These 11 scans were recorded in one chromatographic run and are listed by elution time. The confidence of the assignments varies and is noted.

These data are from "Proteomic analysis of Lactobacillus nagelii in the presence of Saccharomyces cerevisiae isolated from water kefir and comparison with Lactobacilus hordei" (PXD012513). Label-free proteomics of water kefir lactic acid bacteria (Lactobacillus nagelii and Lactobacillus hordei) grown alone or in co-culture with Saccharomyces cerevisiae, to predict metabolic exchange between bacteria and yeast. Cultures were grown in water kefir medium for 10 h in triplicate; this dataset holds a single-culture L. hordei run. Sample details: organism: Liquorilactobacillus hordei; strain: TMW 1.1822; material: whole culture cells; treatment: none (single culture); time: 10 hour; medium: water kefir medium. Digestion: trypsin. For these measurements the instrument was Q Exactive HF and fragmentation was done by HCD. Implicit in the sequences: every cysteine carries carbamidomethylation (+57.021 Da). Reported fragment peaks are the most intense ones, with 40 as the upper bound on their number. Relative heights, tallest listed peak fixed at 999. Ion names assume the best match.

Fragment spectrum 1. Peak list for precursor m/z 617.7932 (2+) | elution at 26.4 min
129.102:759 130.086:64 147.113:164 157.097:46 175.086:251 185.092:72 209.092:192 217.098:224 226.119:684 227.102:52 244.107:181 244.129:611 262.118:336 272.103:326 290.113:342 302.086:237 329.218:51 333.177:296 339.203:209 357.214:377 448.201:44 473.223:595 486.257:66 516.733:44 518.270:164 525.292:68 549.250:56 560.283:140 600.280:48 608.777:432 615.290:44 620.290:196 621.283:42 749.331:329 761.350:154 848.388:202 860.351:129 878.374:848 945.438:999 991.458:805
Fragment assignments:
147.113 → y1
333.177 → y3
448.201 → y4
549.250 → y5
620.290 → y6
749.331 → y7
878.374 → y8
991.458 → y9
560.283 → y10++
244.129 → b2
357.214 → b3
486.257 → b4
615.290 → b5
129.102 → y1-H2O
130.086 → y1-NH3
860.351 → y8-H2O
226.119 → b2-H2O
227.102 → b2-NH3
339.203 → b3-H2O
329.218 → a3
Sequence: DKIEEATN[Deamidated]GEK
Confidence: confident, 98%
Close rivals: none close

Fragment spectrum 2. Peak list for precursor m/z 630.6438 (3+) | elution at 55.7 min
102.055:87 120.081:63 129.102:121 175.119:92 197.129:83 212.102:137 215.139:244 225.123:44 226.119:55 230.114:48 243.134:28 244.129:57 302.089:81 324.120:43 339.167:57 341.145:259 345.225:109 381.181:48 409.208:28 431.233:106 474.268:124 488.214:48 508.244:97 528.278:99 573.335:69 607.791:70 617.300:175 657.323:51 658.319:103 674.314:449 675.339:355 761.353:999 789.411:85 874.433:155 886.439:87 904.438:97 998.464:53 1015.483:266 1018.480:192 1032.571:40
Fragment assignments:
175.119 → y1
431.233 → y3
617.300 → y5
674.314 → y6
761.353 → y7
381.181 → y7++
874.433 → y8
607.791 → y11++
244.129 → b2
528.278 → b5
675.339 → b6
886.439 → b8
1015.483 → b9
508.244 → b9++
226.119 → b2-H2O
658.319 → b6-NH3
998.464 → b9-NH3
212.102 → PN internal
215.139 → EL-CO internal
225.123 → EL-H2O internal
243.134 → EL internal
341.145 → PNE internal
488.214 → FPNE internal
102.055 → immonium E
120.081 → immonium F
Sequence: DKVNAFPNELSGGEQQR as its M+1 isotope
Confidence: confident, 98%
Close rivals: none close

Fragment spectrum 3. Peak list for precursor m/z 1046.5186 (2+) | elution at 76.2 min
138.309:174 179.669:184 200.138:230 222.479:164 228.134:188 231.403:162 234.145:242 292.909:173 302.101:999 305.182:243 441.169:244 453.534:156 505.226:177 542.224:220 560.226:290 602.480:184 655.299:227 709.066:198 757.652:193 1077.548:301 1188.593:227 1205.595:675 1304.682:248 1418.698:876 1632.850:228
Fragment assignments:
234.145 → y2
305.182 → y3
1077.548 → y11
1205.595 → y12
1304.682 → y13
1418.698 → y14
1632.850 → y16
560.226 → b5
1188.593 → y12-NH3
441.169 → b4-H2O
542.224 → b5-H2O
655.299 → b6-H2O
200.138 → IN-CO internal
228.134 → IN internal
Sequence: DNTQTINVQSGDTLEGLASK as its M+1 isotope
Confidence: probable, 90%
Close rivals: none close

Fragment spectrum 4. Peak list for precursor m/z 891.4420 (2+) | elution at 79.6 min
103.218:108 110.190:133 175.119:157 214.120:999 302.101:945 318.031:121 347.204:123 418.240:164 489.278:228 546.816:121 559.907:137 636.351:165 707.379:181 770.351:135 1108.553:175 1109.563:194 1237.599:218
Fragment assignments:
175.119 → y1
347.204 → y3
418.240 → y4
489.278 → y5
636.351 → y6
707.379 → y7
1108.553 → y10
1237.599 → y11
214.120 → b2
1109.563 → y10 M+1
Sequence: VNIN[Deamidated]TECQLAFAAATR as its M+2 isotope
Confidence: probable, 85%
Close rivals: none of these, unlikely, 15%

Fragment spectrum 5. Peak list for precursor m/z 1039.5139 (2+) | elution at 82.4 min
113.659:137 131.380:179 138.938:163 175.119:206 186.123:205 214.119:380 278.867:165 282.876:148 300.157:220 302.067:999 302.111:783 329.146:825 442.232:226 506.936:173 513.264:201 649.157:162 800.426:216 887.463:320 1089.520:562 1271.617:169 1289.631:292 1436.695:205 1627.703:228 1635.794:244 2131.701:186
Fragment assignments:
175.119 → y1
800.426 → y7
887.463 → y8
1089.520 → y10
1289.631 → y12
1436.695 → y13
1635.794 → y15
214.119 → b2
329.146 → b3
442.232 → b4
513.264 → b5
1271.617 → y12-H2O
186.123 → a2
300.157 → DIA internal
Sequence: NVDIAQFSLSDSPVGDKER as its M+1 isotope
Confidence: confident, 99%
Close rivals: none close

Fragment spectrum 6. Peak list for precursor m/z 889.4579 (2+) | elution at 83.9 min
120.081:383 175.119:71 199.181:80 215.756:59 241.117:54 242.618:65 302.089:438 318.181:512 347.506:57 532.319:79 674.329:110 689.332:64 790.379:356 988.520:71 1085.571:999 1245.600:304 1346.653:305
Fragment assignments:
175.119 → y1
689.332 → y6
790.379 → y7
988.520 → y9
1085.571 → y10
1245.600 → y11
1346.653 → y12
318.181 → b3
532.319 → b5
674.329 → b6-H2O
120.081 → immonium F
Sequence: GLFLTCPVVTANSNQR as its M+1 isotope
Confidence: confident, 99%
Close rivals: none close

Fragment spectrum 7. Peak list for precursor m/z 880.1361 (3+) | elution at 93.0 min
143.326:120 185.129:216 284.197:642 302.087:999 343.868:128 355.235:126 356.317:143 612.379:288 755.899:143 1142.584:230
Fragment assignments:
612.379 → y5
1142.584 → y21++
185.129 → b2
284.197 → b3
355.235 → b4
Sequence: LAVAPN[Deamidated]GSISYINDTTASLHPIINR
Confidence: possible, 45%
Close rivals: LAVAPNGSISYIN[Deamidated]DTTASLHPIINR, unlikely, 5%; none of these, possible, 50%

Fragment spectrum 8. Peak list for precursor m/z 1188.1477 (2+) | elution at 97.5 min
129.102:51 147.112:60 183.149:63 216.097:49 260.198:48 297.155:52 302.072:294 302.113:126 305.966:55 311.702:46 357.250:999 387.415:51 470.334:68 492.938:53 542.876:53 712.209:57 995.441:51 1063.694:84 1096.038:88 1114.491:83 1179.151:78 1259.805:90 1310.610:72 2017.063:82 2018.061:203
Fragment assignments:
147.112 → y1
260.198 → y2
357.250 → y3
470.334 → y4
1063.694 → y10
1259.805 → y12
216.097 → b2
1114.491 → b10
1310.610 → b12
2017.063 → b19
129.102 → y1-H2O
297.155 → b3-H2O
2018.061 → b19 M+1
Sequence: NTVTNNGEFHPVPGNIVLIPLK as its M+2 isotope
Confidence: probable, 90%
Close rivals: none close

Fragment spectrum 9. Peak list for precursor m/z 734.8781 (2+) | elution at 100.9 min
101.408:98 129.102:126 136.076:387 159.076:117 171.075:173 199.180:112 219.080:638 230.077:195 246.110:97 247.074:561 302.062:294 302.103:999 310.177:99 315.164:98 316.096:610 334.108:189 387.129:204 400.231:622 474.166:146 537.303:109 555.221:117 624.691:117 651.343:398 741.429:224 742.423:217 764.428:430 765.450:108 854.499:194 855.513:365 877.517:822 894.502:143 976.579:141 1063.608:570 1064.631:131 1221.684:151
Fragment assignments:
310.177 → y2
537.303 → y4
651.343 → y5
764.428 → y6
877.517 → y7
976.579 → y8
1063.608 → y9
1221.684 → y11
247.074 → b2
334.108 → b3
129.102 → y1-H2O
316.096 → b3-H2O
387.129 → b4-H2O
474.166 → b5-H2O
219.080 → a2
159.076 → SA internal
246.110 → SAS internal
136.076 → immonium Y
Sequence: DMSASVILNNLYK as its M+1 isotope
Confidence: confident, 99%
Close rivals: none close

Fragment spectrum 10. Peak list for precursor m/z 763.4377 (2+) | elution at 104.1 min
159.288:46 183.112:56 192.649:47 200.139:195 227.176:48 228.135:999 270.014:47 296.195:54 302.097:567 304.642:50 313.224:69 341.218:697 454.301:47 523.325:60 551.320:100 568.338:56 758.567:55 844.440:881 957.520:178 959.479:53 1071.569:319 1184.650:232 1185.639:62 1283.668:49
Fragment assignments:
844.440 → y8
957.520 → y9
1071.569 → y10
1184.650 → y11
228.135 → b2
341.218 → b3
454.301 → b4
568.338 → b5
551.320 → b5-NH3
200.139 → a2
313.224 → a3
227.176 → IL internal
Sequence: LNILNLPSLEAEAK as its M+1 isotope
Confidence: probable, 90%
Close rivals: none close

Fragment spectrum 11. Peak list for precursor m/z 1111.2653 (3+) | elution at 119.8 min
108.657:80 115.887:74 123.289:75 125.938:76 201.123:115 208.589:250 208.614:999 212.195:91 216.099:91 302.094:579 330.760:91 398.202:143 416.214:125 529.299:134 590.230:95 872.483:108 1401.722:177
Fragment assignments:
201.123 → b2
416.214 → b4
529.299 → b5
872.483 → b8
398.202 → b4-H2O
Sequence: SLTNIPFVTGNAELDKQFIALANDNNLVGLK as its M+2 isotope
Confidence: unlikely, 35%
Close rivals: SLTNIPFVTGNAELDKQFIALAN[Deamidated]DNNLVGLK as its M+1 isotope, unlikely, 10%; SLTNIPFVTGN[Deamidated]AELDKQFIALANDNNLVGLK as its M+1 isotope, unlikely, 5%; none of these, possible, 50%